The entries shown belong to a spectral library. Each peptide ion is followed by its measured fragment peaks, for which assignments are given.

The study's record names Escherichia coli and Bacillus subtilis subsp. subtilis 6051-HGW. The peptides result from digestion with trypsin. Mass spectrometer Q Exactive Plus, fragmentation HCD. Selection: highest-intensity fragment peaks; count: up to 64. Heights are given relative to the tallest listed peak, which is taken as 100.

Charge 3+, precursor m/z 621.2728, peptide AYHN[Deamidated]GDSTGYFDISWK
```
mass_to_charge 129.102 | intensity 4 | annotation y1-H2O
mass_to_charge 130.086 | intensity 9 | annotation y1-NH3
mass_to_charge 136.076 | intensity 100 | annotation imm Y
mass_to_charge 147.113 | intensity 19 | annotation y1
mass_to_charge 156.078 | intensity 2
mass_to_charge 159.077 | intensity 12 | annotation int TG
mass_to_charge 159.092 | intensity 17 | annotation imm W
mass_to_charge 164.223 | intensity 2
mass_to_charge 171.077 | intensity 3
mass_to_charge 175.292 | intensity 3
mass_to_charge 187.071 | intensity 12
mass_to_charge 188.509 | intensity 2
mass_to_charge 193.098 | intensity 21
mass_to_charge 201.124 | intensity 3 | annotation int IS
mass_to_charge 207.114 | intensity 4 | annotation a2
mass_to_charge 235.109 | intensity 3 | annotation b2
mass_to_charge 243.108 | intensity 4
mass_to_charge 246.125 | intensity 3 | annotation int SW-CO
mass_to_charge 261.857 | intensity 2
mass_to_charge 263.103 | intensity 11 | annotation int FD
mass_to_charge 274.120 | intensity 4 | annotation int SW
mass_to_charge 283.144 | intensity 9
mass_to_charge 300.158 | intensity 2
mass_to_charge 307.329 | intensity 2
mass_to_charge 333.193 | intensity 27 | annotation y2
mass_to_charge 354.160 | intensity 4 | annotation b3-H2O
mass_to_charge 370.636 | intensity 2
mass_to_charge 372.169 | intensity 13 | annotation b3
mass_to_charge 390.181 | intensity 4
mass_to_charge 392.156 | intensity 2
mass_to_charge 420.224 | intensity 36 | annotation y3
mass_to_charge 420.667 | intensity 2
mass_to_charge 425.145 | intensity 9 | annotation int HN[Deamidated]GD
mass_to_charge 426.168 | intensity 3 | annotation int YFD
mass_to_charge 434.666 | intensity 9
mass_to_charge 439.220 | intensity 10
mass_to_charge 445.208 | intensity 3
mass_to_charge 463.224 | intensity 3
mass_to_charge 533.309 | intensity 32 | annotation y4
mass_to_charge 552.305 | intensity 4
mass_to_charge 588.211 | intensity 3
mass_to_charge 641.229 | intensity 3 | annotation b6-H2O
mass_to_charge 648.336 | intensity 41 | annotation y5
mass_to_charge 659.247 | intensity 12 | annotation b6
mass_to_charge 663.400 | intensity 2
mass_to_charge 670.248 | intensity 3
mass_to_charge 699.369 | intensity 4
mass_to_charge 728.265 | intensity 5 | annotation b7-H2O
mass_to_charge 746.275 | intensity 3 | annotation b7
mass_to_charge 795.404 | intensity 59 | annotation y6
mass_to_charge 828.431 | intensity 3
mass_to_charge 829.312 | intensity 4 | annotation b8-H2O
mass_to_charge 868.319 | intensity 7
mass_to_charge 886.331 | intensity 20 | annotation b9-H2O
mass_to_charge 904.340 | intensity 29 | annotation b9
mass_to_charge 905.359 | intensity 3
mass_to_charge 941.471 | intensity 3
mass_to_charge 942.480 | intensity 15
mass_to_charge 958.470 | intensity 12 | annotation y7
mass_to_charge 1015.496 | intensity 19 | annotation y8
mass_to_charge 1031.389 | intensity 3
mass_to_charge 1055.578 | intensity 3
mass_to_charge 1067.408 | intensity 12 | annotation b10
mass_to_charge 1591.900 | intensity 3
```
Assignment confidence: fairly high